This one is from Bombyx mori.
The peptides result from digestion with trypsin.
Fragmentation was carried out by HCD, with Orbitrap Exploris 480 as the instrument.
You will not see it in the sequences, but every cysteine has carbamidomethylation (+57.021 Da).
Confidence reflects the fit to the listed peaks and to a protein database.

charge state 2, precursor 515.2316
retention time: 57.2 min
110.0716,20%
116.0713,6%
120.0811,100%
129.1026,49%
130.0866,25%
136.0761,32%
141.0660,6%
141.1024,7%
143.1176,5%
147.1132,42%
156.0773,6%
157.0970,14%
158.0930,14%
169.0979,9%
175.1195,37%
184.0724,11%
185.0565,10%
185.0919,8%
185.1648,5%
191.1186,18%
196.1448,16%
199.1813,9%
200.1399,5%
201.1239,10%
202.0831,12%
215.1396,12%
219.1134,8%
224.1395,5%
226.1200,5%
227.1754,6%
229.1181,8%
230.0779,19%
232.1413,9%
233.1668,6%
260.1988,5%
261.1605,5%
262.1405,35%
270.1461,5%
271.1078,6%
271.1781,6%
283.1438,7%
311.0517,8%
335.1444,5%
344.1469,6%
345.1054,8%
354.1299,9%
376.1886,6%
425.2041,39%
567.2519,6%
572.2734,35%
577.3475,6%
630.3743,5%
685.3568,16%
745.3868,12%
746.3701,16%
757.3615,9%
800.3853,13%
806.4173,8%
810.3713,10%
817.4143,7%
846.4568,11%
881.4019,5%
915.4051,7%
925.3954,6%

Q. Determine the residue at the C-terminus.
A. Lysine [K].

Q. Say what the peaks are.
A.
120.0811 → imm(F)
129.1026 → y1-H2O
130.0866 → y1-NH3
136.0761 → imm(Y)
147.1132 → y1
201.1239 → DL-CO internal
202.0831 → a2
229.1181 → DL internal
230.0779 → b2
233.1668 → LF-CO internal
261.1605 → LF internal
262.1405 → y2
344.1469 → DDL internal
345.1054 → b3
376.1886 → DLF internal
425.2041 → y3
572.2734 → y4
685.3568 → y5
800.3853 → y6
915.4051 → y7

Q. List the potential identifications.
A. NDDLFYDK, probability 99%

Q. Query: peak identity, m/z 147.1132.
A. The ion at m/z 147.1132 is y1, corresponding to the last residue (K), charge 1+.

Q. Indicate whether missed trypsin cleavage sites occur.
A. No site was missed.

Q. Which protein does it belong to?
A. Uncharacterized protein (692619, A0A8R2M5A9), residues 47 to 54.

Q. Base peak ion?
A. What appears at m/z 120.0811 is imm(F), namely the immonium ion of phenylalanine.